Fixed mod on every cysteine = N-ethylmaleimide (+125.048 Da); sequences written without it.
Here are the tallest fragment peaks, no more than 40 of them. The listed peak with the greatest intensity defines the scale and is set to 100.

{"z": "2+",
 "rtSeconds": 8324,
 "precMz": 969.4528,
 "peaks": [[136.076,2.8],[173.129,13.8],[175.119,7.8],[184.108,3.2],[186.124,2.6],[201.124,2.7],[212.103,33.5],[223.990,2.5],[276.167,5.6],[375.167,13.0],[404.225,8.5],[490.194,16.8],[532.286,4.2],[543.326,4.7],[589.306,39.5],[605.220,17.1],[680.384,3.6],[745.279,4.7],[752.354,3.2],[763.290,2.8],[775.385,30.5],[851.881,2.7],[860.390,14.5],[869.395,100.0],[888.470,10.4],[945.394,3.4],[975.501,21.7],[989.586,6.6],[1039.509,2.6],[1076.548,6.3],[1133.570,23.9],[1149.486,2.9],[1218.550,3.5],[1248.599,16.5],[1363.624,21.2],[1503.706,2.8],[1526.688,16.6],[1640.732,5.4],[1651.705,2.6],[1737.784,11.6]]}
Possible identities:
#1 SIPNYDDGTSLWGQQTR (prob. 99%)
PTMs: none | Chemical formula: C83H124N24O30 | Calculated monoisotopic mass: 1936.8915 Da | Error: -0.2 ppm | Cleavages seen: 15 of 16 | Protein match: Protein Gawky (gw, Q8SY33) | Protein positions: 327-343 | Species: Drosophila melanogaster | Order taken from the database: S1-I2
Ions assigned:
| m/z | ion |
|---|---|
| 175.119 | y1 |
| 276.167 | y2 |
| 404.225 | y3 |
| 532.286 | y4 |
| 589.306 | y5 |
| 775.385 | y6 |
| 888.470 | y7 |
| 975.501 | y8 |
| 1076.548 | y9 |
| 1133.570 | y10 |
| 1248.599 | y11 |
| 1363.624 | y12 |
| 1526.688 | y13 |
| 1640.732 | y14 |
| 1737.784 | y15 |
| 869.395 | y15^2+ |
| 201.124 | b2 |
| 860.390 | y15-H2O^2+ |
| 945.394 | b9-H2O |
| 173.129 | a2 |
| 184.108 | int. PN-CO |
| 212.103 | int. PN |
| 375.167 | int. PNY |
| 490.194 | int. PNYD |
| 605.220 | int. PNYDD |
| 136.076 | immonium Y |

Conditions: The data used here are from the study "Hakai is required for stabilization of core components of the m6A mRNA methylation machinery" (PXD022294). Species of origin: Drosophila melanogaster. Conditions of this sample: strain: S2R+; material: cells; genotype: control knockdown (lacZ dsRNA). Proteins were digested with trypsin. Tandem mass spectra were obtained on Q Exactive Plus by means of HCD fragmentation.